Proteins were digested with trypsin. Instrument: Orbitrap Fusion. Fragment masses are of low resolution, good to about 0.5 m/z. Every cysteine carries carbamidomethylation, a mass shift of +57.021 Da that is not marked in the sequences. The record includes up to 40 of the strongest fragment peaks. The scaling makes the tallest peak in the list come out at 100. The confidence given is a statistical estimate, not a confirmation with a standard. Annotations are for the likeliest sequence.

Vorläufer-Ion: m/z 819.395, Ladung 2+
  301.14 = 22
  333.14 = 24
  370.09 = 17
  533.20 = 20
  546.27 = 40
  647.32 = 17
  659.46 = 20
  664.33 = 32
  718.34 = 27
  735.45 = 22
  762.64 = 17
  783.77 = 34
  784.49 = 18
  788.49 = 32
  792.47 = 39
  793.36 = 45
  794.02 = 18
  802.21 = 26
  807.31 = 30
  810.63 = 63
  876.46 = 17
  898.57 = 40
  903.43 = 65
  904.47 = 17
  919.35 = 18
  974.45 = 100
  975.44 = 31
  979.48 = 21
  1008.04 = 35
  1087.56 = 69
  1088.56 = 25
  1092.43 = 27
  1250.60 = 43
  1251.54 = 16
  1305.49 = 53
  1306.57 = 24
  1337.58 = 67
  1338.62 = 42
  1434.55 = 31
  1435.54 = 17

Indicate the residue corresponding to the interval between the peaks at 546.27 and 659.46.
The observed gap, 113.19, agrees with the residue mass of leucine or isoleucine (L/I), 113.08.

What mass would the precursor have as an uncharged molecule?
1636.775 Da [(m/z − 1.00728) × 2].

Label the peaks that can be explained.
y3 at 333.14; y5 at 546.27; y6 at 659.46; y7 at 788.49; y8 at 903.43; y9 at 974.45; y10 at 1087.56; y11 at 1250.60; y12 at 1337.58; y13 2+ at 762.64; b2 at 301.14; b5 at 664.33; b6 at 735.45; b8 at 979.48; b9 at 1092.43; b11 at 1305.49; b12 at 1434.55; b3-H2O at 370.09; b4-H2O at 533.20; b5-NH3 at 647.32; b6-NH3 at 718.34; precursor-H2O 2+ at 810.63; y8 13C at 904.47; y9 13C at 975.44; y10 13C at 1088.56; y11 13C at 1251.54; b11 13C at 1306.57; y12 13C at 1338.62; b12 13C at 1435.54

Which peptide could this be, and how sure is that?
NWSYIADELNVEGK - 99%

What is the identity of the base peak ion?
Ion y9 is the peak at m/z 974.45: the last 9 residues (ADELNVEGK), charge 1+.

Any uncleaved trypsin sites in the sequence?
None were missed.

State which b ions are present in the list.
b2, b5, b6, b8, b9, b11 and b12.

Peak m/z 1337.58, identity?
m/z 1337.58, ion y12, the last 12 residues (SYIADELNVEGK), charge 1+.